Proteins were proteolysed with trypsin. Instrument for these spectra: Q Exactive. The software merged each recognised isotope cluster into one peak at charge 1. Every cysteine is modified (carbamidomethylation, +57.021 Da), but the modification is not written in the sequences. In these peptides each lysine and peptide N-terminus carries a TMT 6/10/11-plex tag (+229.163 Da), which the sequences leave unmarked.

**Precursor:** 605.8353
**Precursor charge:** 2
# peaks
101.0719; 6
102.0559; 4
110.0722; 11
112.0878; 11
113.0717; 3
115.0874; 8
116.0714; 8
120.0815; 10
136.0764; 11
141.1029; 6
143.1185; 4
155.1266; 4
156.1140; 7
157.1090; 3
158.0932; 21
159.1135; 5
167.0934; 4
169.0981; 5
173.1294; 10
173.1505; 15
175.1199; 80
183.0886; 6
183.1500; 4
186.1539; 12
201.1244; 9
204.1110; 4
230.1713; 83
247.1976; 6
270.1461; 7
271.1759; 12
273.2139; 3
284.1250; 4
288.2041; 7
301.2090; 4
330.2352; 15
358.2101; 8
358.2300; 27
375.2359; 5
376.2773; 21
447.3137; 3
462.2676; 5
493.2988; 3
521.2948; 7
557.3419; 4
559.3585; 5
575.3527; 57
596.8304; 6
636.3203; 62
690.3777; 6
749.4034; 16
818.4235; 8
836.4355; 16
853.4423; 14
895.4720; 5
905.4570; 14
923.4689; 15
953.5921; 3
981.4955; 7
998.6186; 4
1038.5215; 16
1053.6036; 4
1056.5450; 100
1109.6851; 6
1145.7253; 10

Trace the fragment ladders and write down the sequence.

The precursor sits at m/z 605.8353 with charge 2+, so the neutral mass is 1209.656 Da.

With water plus a proton (19.018) as the starting point, the y ladder from the C-terminus reads:
y1 175.1199: +156.1021 = R
y2 288.2041: +113.0842 = L/I
y3 375.2359: +87.0318 = S
y4 462.2676: +87.0317 = S
y5 575.3527: +113.0851 = L/I
y6 690.3777: +115.0250 = D
y7 853.4423: +163.0646 = Y
What remains between the final y ion and the whole peptide (MH+)? 357.22 = Q with the terminal +229.16

Series: b; read from: N-terminus; start: a proton (1.007):
b1 358.2300: +357.2227 = Q with the terminal +229.16
b2 521.2948: +163.0648 = Y
b3 636.3203: +115.0255 = D
b4 749.4034: +113.0831 = L/I
b5 836.4355: +87.0321 = S
b6 923.4689: +87.0334 = S
Delta (MH+ - H2O - last b): 269.18 = maybe L/I + R; order not shown

The matched sequence, QYDLSSLR, has a theoretical mass of 1209.656 Da. The steps do not tell L from I, so the letters chosen there are not shown by the ladders.

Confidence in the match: very high
Matched peaks:
* 101.07 = imm(Q)
* 112.09 = imm(R-17)
* 136.08 = imm(Y)
* 157.11 = y1-18
* 158.09 = y1-17
* 173.13 = int. LS-28
* 175.12 = y1
* 201.12 = int. LS
* 230.17 = intact tag
* 271.18 = y2-17
* 288.20 = y2
* 330.24 = a1
* 358.21 = y3-17
* 358.23 = b1
* 375.24 = y3
* 462.27 = y4
* 493.30 = a2
* 521.29 = b2
* 557.34 = y5-18
* 575.35 = y5
* 596.83 = precursor-18^2
* 636.32 = b3
* 690.38 = y6
* 749.40 = b4
* 818.42 = b5-18
* 836.44 = b5
* 853.44 = y7
* 895.47 = a6
* 905.46 = b6-18
* 923.47 = b6